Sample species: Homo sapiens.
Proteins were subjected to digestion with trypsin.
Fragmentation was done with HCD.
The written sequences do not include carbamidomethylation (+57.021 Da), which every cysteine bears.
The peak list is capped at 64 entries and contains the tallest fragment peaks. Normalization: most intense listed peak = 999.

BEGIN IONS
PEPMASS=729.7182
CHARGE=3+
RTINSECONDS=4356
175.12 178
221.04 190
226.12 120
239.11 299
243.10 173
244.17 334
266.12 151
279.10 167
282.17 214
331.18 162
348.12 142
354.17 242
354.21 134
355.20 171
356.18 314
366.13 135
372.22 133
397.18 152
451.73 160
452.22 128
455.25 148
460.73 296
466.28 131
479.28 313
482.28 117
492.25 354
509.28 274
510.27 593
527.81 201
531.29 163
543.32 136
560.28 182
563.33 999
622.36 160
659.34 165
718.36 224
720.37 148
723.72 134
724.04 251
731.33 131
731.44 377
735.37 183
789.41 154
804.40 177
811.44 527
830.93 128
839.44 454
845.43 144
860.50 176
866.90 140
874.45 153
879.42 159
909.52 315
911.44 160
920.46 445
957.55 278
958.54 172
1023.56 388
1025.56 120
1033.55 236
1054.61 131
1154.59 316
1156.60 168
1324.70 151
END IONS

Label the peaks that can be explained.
{"y2 +PK": 244.17, "y3 +Q": 372.22, "y4 +H": 509.28, "y5 +L": 622.36, "y8 +SSL": 909.52, "y9 +N": 1023.56, "y10 +M": 1154.59, "y12 +GL": 1324.70, "y16++": 839.44, "y20++": 1025.56, "b2 +HT": 239.11, "b4 +GT": 397.18, "b5 +I": 510.27, "b8 +PGA": 735.37, "b10 +QG": 920.46, "b10++": 460.73, "b11 +L": 1033.55, "y3-H2O": 354.21, "y3-NH3": 355.20, "y13-NH3++": 718.36, "b5-H2O": 492.25, "b9-H2O": 845.43, "b10-H2O++": 451.73, "b10-NH3++": 452.22, "b17-H2O++": 830.93, "a5": 482.28, "precursor-H2O+++": 723.72, "precursor-NH3+++": 724.04, "int. QP": 226.12, "int. HQ": 266.12, "int. PGAQ": 354.17}

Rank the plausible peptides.
#1 HTGTIPGAQGLMNSSLLHQPK 99%